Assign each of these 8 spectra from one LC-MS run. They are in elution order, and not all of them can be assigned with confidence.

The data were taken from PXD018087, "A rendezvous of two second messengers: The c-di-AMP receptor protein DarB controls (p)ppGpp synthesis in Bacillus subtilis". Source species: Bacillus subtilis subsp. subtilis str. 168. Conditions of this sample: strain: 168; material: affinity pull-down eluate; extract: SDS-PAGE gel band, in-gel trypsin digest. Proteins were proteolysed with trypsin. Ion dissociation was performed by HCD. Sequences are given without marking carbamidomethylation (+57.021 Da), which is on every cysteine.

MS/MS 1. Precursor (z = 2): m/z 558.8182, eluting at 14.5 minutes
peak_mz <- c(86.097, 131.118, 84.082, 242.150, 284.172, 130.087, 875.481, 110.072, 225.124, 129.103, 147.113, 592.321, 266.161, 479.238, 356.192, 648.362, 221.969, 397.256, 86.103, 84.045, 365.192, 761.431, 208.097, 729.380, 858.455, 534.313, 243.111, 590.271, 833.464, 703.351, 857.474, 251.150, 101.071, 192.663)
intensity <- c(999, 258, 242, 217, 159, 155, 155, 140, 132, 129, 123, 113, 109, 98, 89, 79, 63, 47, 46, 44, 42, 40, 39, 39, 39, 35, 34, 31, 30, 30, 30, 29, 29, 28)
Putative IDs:
#1 IQNINHLHK, probability 0.99
Mods: none | Bond coverage: 7 of 8 | Source protein: GTP pyrophosphokinase (relA, O54408)
Fragment ions:
86.10,imm. L/I
84.08,imm. K-NH3
242.15,b2+
284.17,y2+
130.09,y1-NH3+
875.48,y7+
110.07,imm. H
225.12,b2-NH3+
129.10,y1-H2O+
147.11,y1+
266.16,y2-H2O+
479.24,int. NINH
356.19,b3+
648.36,y5+
397.26,y3+
84.05,imm. Q-NH3
365.19,int. INH
761.43,y6+
858.46,y7-NH3+
534.31,y4+
243.11,int. QN
833.46,b7+
703.35,b6-NH3+
251.15,int. HL
101.07,imm. Q

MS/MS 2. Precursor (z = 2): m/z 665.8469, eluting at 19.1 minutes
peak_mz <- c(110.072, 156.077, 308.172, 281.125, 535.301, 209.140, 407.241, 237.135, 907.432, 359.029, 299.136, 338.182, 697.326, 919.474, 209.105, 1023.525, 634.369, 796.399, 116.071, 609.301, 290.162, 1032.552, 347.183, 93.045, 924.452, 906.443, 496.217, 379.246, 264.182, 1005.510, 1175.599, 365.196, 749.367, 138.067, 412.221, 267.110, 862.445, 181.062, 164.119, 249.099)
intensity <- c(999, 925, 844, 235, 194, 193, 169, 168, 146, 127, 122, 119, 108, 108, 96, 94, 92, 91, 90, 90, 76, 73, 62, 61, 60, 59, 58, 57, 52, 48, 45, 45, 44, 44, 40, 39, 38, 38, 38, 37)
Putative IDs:
#1 VAHVQIGNNLEH, probability 0.85
Mods: none | Bond coverage: 4 of 11 | Source protein: CBS domain-containing protein (B4122_4633, A0A164YIV8)
Fragment ions:
110.07,imm. H
156.08,y1+
308.17,b3+
535.30,b5+
209.14,int. HV-CO
407.24,b4+
237.14,int. HV
907.43,y8-NH3+
209.11,int. AH
1023.53,y9+
796.40,y7+
290.16,b3-H2O+
924.45,y8+
906.44,y8-H2O+
379.25,a4+
1005.51,y9-H2O+
365.20,int. HVQ
138.07,y1-H2O+
267.11,y2-H2O+

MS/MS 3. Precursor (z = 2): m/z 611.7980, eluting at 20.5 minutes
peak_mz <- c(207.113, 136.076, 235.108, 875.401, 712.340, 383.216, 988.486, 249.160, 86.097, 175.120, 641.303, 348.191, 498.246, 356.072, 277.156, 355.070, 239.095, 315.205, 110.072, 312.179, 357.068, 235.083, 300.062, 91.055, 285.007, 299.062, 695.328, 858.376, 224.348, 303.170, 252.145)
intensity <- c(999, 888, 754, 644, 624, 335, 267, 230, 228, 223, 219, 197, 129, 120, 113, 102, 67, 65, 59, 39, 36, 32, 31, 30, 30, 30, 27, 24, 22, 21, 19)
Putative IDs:
#1 AYLYAE[+14.0157]DAHR, probability 0.90
Mods: methylation on E6 | Bond coverage: 8 of 9 | Source protein: GTP pyrophosphokinase (relA, O54408)
Fragment ions:
207.11,a2+
136.08,imm. Y
235.11,b2+
875.40,y7+
712.34,y6+
383.22,y3+
988.49,y8+
249.16,int. YL-CO
86.10,imm. L/I
175.12,y1+
641.30,y5+
348.19,b3+
498.25,y4+
277.16,int. YL
110.07,imm. H
312.18,y2+
858.38,y7-NH3+

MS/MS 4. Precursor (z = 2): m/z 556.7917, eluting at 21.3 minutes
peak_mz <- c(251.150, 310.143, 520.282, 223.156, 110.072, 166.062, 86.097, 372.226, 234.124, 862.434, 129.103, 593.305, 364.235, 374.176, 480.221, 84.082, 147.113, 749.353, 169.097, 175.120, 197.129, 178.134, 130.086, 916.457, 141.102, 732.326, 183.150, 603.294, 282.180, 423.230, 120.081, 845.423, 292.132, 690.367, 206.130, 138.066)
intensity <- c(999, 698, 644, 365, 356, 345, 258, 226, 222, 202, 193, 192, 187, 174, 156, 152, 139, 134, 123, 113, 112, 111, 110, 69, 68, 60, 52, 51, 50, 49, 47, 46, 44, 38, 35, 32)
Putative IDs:
#1 LHINDPIM[+31.9898]K, probability 0.90
Mods: dioxidation on M8 | Bond coverage: 6 of 8 | Source protein: Cyclic di-AMP receptor B (darB, O31698)
Fragment ions:
251.15,b2+
310.14,y2+
520.28,y4+
223.16,a2+
110.07,imm. H
86.10,imm. L/I
862.43,y7+
129.10,y1-H2O+
593.31,b5+
364.24,b3+
374.18,int. PIM[+31.9898]
480.22,int. HIND
84.08,imm. K-NH3
147.11,y1+
749.35,y6+
130.09,y1-NH3+
732.33,y6-NH3+
423.23,y3+
292.13,y2-H2O+
690.37,b6+

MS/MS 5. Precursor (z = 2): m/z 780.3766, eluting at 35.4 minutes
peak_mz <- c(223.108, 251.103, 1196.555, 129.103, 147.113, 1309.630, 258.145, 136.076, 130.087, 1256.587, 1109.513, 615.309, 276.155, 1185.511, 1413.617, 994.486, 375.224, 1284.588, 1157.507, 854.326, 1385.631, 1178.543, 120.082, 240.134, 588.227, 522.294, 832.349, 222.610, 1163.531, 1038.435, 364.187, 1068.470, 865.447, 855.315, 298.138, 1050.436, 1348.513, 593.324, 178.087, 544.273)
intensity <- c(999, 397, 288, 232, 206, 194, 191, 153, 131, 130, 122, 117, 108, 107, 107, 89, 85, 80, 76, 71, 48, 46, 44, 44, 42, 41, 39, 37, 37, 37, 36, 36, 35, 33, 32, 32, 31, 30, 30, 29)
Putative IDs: no confident match

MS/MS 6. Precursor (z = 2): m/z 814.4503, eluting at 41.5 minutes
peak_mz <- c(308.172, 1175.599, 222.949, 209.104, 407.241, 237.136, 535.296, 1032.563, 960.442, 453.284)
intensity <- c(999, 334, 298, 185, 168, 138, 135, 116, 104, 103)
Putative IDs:
#1 VAHVQIGNNLEHALL, probability 0.90
Mods: none | Bond coverage: 4 of 14 | Source protein: CBS domain-containing protein (B4122_4633, A0A164YIV8)
Fragment ions:
308.17,b3+
1175.60,b11+
209.10,int. AH
407.24,b4+
237.14,int. HV
535.30,b5+
453.28,y4+

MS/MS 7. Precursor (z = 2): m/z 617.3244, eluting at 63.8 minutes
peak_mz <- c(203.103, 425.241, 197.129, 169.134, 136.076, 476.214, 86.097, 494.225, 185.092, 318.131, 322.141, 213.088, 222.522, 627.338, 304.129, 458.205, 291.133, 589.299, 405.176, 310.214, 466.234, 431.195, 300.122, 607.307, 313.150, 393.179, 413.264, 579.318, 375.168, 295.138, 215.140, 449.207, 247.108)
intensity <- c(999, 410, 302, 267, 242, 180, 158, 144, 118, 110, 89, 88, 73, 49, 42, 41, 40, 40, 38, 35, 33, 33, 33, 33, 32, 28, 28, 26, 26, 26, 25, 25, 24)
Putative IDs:
#1 TGYTAIPVLDPS, probability 0.90
Mods: none | Bond coverage: 5 of 11 | Source protein: Cyclic di-AMP receptor B (darB, O31698)
Fragment ions:
203.10,y2+
425.24,int. PVLD
197.13,int. PV
169.13,int. PV-CO
136.08,imm. Y
476.21,b5-H2O+
86.10,imm. L/I
494.23,b5+
185.09,y2-H2O+
318.13,y3+
322.14,b3+
213.09,int. DP
627.34,y6+
304.13,b3-H2O+
589.30,b6-H2O+
405.18,b4-H2O+
310.21,int. IPV
466.23,a5+
300.12,y3-H2O+
607.31,b6+
393.18,int. GYTA
579.32,a6+

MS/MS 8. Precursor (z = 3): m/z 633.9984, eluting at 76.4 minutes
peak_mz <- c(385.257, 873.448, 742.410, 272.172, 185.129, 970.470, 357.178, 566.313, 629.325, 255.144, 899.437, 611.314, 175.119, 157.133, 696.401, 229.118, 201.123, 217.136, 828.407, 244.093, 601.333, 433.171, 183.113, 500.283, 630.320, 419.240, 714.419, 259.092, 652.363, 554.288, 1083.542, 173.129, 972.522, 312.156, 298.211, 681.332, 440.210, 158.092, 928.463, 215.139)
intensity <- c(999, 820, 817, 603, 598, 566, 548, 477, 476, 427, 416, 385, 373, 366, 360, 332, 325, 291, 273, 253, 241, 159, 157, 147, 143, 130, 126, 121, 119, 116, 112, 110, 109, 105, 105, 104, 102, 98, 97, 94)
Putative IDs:
#1 LDQITVEEVMLT[+27.9949]DIPR, probability 0.90
Mods: formylation on T12 | Bond coverage: 10 of 15 | Source protein: Cyclic di-AMP receptor B (darB, O31698)
Fragment ions:
385.26,y3+
873.45,y7+
742.41,y6+
272.17,y2+
357.18,b3+
629.33,y5+
255.14,y2-NH3+
611.31,y5-H2O+
175.12,y1+
229.12,b2+
201.12,a2+
244.09,int. DQ
500.28,y4+
259.09,int. EE
652.36,b6-H2O+
554.29,b5-NH3+
1083.54,y9-H2O+
972.52,y8+
158.09,y1-NH3+
928.46,b8+
215.14,int. IT